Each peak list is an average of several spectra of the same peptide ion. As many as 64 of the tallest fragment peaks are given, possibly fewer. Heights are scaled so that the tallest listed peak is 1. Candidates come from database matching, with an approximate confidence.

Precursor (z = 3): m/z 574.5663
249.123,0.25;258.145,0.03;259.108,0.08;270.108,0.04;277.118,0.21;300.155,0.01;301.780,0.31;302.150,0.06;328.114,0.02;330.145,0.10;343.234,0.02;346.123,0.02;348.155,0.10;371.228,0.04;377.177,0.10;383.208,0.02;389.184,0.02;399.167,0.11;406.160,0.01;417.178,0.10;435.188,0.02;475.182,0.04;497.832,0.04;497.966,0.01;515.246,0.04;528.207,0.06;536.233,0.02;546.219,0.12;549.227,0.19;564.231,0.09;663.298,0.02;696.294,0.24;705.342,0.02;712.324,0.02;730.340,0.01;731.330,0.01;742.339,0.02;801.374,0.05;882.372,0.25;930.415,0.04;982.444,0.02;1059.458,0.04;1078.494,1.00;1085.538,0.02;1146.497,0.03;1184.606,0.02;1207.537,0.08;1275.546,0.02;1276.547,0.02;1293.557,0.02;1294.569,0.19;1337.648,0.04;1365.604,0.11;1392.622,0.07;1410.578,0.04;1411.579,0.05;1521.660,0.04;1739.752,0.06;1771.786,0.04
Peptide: EFAS(ph)EPVWFGDSDR
Assignment confidence: very high, 99%
Modifications: phosphorylation on S4
Calculated mass: 1720.6770 Da
Taxon: Escherichia coli
Peak labels:
377.177  y3
549.227  y5
696.294  y6
882.372  y7
1078.494  y9
1207.537  y10
277.118  b2
348.155  b3
475.182  y4-NH3
1276.547  y11-H3PO4
259.108  b2-H2O
330.145  b3-H2O
417.178  b4-H3PO4
546.219  b5-H3PO4
742.339  b7-H3PO4
249.123  a2
383.208  internal PVW

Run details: Organism: Escherichia coli. Fragmentation was done with HCD.